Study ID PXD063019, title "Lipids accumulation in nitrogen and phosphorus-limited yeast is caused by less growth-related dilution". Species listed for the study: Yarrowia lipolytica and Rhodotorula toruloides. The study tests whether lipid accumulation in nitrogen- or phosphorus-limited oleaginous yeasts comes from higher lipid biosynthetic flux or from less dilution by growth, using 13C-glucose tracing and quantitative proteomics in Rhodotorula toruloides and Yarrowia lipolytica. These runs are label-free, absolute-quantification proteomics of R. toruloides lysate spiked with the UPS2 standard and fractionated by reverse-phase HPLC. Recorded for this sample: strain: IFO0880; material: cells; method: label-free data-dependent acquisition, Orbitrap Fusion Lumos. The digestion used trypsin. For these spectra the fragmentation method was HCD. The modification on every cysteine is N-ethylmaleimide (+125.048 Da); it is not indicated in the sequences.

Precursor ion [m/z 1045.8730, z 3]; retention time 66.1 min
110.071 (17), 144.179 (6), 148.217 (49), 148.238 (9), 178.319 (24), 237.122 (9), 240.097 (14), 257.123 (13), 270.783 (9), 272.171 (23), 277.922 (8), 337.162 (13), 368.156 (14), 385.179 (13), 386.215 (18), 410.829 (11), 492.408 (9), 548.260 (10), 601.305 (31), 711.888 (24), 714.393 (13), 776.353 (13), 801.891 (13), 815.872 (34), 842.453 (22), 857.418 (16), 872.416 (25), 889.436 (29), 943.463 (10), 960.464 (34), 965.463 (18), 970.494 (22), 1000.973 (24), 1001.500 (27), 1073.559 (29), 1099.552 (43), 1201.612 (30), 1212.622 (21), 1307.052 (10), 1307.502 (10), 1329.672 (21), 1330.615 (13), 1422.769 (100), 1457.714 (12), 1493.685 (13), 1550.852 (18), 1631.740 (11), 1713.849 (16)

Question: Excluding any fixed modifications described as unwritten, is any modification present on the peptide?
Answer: The answer is no.

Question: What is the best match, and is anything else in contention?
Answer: GAAHPNPMIALQQQQQPLIEQQLSQNPR
Confidence: 99%

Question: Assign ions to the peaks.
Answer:
- 110.07: Imm-H
- 257.12: int QQ
- 272.17: y2
- 337.16: b4
- 386.22: y3
- 548.26: b6
- 601.31: y5
- 711.89: y12(2+)
- 714.39: y6
- 776.35: b8
- 842.45: y7
- 857.42: b16(2+)
- 872.42: b9-NH3
- 889.44: b9
- 943.46: b10-NH3
- 960.46: b10
- 970.49: y8
- 1073.56: b11
- 1099.55: y9
- 1201.61: b12
- 1212.62: y10
- 1329.67: b13
- 1422.77: y12
- 1457.71: b14
- 1550.85: y13
- 1713.85: b16